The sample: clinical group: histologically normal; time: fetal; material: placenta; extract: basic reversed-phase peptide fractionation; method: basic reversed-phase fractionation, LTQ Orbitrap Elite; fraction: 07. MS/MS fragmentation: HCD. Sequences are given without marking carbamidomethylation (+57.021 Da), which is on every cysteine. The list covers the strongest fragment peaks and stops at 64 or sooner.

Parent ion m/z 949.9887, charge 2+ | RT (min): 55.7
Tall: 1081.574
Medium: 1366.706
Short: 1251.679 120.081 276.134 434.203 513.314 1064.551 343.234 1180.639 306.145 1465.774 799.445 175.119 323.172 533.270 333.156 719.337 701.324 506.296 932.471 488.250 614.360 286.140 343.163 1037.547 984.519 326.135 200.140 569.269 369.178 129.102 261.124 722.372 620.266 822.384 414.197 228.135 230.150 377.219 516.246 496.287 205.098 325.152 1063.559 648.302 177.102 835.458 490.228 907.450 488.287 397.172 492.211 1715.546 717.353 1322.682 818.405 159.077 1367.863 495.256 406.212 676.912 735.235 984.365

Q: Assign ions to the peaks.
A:
120.081 → Imm-F
159.077 → b2
175.119 → y1
177.102 → internal GF-CO
200.140 → internal QV-CO
205.098 → internal GF
228.135 → internal QV
276.134 → internal FQ
286.140 → internal VDA
306.145 → b3
333.156 → internal GFQ
343.163 → internal QVD
414.197 → internal QVDA
434.203 → b4
490.228 → internal FQVD
496.287 → y4-NH3
513.314 → y4
516.246 → b5-NH3
533.270 → b5
569.269 → internal PANGQT
614.360 → y5
648.302 → b6
701.324 → b7-H2O
719.337 → b7
799.445 → y7
818.405 → b8
984.519 → y9
1063.559 → y10-H2O
1064.551 → y10-NH3
1081.574 → y10
1180.639 → y11
1251.679 → y12
1366.706 → y13
1465.774 → y14

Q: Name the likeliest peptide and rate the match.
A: {"TGFQVDAVPANGQTPIQR": "99%"}

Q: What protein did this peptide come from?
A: Fibronectin (FN1, P02751), residues 1933 to 1950.

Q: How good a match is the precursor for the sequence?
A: Computed m/z 949.9896, giving -0.9 ppm error.

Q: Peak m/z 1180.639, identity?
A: The ion at m/z 1180.639 is y11, corresponding to the last 11 residues (VPANGQTPIQR), charge 1+.